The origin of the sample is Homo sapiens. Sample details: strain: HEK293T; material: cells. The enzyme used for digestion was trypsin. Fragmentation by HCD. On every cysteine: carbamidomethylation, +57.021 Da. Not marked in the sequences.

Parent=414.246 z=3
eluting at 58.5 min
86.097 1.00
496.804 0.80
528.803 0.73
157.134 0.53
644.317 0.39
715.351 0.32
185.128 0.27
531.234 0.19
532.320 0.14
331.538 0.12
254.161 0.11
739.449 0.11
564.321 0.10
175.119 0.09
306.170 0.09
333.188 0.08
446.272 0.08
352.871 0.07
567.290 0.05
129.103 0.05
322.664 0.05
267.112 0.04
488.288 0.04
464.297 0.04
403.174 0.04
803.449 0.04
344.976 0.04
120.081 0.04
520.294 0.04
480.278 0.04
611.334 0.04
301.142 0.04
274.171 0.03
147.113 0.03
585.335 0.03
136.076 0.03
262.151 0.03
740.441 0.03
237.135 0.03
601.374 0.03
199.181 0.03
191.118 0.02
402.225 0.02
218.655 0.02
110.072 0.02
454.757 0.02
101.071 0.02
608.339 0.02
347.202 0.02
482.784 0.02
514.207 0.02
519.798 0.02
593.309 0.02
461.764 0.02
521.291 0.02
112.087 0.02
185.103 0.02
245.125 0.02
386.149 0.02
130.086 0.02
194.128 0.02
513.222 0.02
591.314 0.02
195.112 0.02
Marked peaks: 175.119 -> y1, 262.151 -> y2, 333.188 -> y3, 446.272 -> y4, 593.309 -> y5, 803.449 -> y7, 402.225 -> y7 2+, 480.278 -> y8 2+, 528.803 -> y9 2+, 352.871 -> y9 3+, 564.321 -> y10 2+, 185.128 -> b2, 245.125 -> y2-NH3, 739.449 -> y7-CH4SO, 496.804 -> y9-CH4SO 2+, 519.798 -> y9-H2O 2+, 520.294 -> y9-NH3 2+, 532.320 -> y10-CH4SO 2+, 157.134 -> a2, 254.161 -> PR internal, 464.297 -> PRPL internal, 611.334 -> PRPLM(+15.99) internal, 86.097 -> immonium L/I, 112.087 -> immonium R-NH3
Assignment: LAPRPLM(+15.99)LASR (prob. 99%)
Modifications: oxidation on M7
Elemental formula: C54H97N17O14S
Calculated mass: 1239.7122 Da
Backbone bonds with an ion: 9 of 10
Protein: Protein SON (SON, P18583)
Protein positions: 986-996
Organism: Homo sapiens
Observed mass: 1239.716 Da